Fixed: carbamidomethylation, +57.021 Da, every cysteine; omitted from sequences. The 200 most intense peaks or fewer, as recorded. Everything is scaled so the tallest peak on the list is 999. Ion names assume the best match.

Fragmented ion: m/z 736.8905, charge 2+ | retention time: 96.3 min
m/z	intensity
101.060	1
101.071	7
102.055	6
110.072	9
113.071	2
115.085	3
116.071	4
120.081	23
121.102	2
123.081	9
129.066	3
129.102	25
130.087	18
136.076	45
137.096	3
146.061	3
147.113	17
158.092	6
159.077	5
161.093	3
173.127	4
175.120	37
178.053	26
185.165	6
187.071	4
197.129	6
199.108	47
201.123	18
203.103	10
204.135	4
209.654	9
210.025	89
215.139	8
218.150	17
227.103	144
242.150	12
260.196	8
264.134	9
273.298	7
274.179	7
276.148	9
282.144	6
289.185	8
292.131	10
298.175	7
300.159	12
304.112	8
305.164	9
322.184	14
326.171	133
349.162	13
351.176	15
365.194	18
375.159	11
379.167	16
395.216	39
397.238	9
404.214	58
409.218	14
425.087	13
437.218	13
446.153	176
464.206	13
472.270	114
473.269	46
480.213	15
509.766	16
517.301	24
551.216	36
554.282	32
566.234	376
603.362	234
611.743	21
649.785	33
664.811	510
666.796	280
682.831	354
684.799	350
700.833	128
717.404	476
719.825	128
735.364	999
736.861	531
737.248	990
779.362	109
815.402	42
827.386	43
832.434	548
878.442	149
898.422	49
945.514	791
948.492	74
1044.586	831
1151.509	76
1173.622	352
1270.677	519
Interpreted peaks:
| m/z | ion |
|---|---|
| 102.06 | imm(E) |
| 120.08 | imm(F) |
| 158.09 | y1-NH3 |
| 175.12 | y1 |
| 199.11 | int(TP) |
| 203.10 | b2 |
| 227.10 | int(PE) |
| 282.14 | b3-H2O |
| 300.16 | b3 |
| 305.16 | y2-NH3 |
| 322.18 | y2 |
| 326.17 | int(PEV) |
| 554.28 | int(PEVID) |
| 603.36 | y5 |
| 717.40 | y6 |
| 815.40 | y7-NH3 |
| 832.43 | y7 |
| 945.51 | y8 |
| 1044.59 | y9 |
| 1173.62 | y10 |
| 1270.68 | y11 |
Peptide candidates:
1. TTPEVIDNPALFR | almost certain
Formula: C66H105N17O21
Calculated monoisotopic mass: 1471.7671 Da
Mass error: -0.4 ppm
Intensity explained: 40%
Cleavages seen: 9 of 12
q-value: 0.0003
Source protein: CCR4-NOT transcription complex subunit 3 (CHLRE_04g227350v5, A0A2K3DUR5)
Position in protein: 639-651
Species: Chlamydomonas reinhardtii
Precursor neutral mass: 1471.766 Da
Residues the ladder does not order: P9-L11

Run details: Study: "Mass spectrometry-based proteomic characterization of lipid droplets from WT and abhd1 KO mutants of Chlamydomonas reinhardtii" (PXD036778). The sample was sourced from Chlamydomonas reinhardtii. Cleavage enzyme: trypsin. The mass spectrometer was Q Exactive HF.